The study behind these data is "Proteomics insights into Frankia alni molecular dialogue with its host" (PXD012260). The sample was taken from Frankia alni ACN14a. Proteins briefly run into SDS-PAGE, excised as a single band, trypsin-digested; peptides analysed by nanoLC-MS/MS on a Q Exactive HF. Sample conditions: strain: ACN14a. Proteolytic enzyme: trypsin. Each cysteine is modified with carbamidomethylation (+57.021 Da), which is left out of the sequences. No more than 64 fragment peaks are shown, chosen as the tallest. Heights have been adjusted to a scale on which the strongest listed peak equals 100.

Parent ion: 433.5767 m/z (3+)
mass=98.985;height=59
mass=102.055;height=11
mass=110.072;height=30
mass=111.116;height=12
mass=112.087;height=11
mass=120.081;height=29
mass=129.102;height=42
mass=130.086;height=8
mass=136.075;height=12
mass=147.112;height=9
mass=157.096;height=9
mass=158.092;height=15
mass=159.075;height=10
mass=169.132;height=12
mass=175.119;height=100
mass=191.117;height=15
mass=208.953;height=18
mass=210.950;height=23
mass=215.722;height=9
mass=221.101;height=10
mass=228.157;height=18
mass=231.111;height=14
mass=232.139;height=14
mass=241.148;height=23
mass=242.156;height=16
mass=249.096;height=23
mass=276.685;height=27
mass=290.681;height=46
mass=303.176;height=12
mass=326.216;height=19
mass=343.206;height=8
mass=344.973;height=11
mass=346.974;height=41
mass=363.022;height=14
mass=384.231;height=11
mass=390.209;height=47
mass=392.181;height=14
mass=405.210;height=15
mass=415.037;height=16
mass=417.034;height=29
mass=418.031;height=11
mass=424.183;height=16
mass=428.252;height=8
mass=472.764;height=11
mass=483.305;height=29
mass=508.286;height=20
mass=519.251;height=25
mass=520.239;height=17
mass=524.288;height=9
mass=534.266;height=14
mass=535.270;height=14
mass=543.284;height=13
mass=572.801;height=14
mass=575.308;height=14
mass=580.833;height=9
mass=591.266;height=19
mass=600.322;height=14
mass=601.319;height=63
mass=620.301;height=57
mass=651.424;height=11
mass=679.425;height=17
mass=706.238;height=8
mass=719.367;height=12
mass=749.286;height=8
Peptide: VQRVPVTESAGR (confident, 99%)
Modifications: none; Formula: C54H95N19O18; Calculated monoisotopic mass: 1297.7102 Da; Backbone bonds with an ion: 10 of 11; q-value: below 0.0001; From protein: Peptide chain release factor 1 (prfA, Q0RDA0); Taxon: Frankia alni
Peak identities: 175.119 y1, 620.301 y6, 390.209 y4, 290.681 b5++, 483.305 b4, 519.251 y5, 679.425 b6, 242.156 b4++, 158.092 y1-NH3, 600.322 y11++, 232.139 y2, 719.367 y7, 303.176 y3, 112.087 imm R-NH3, 651.424 a6, 102.055 imm E, 384.231 b3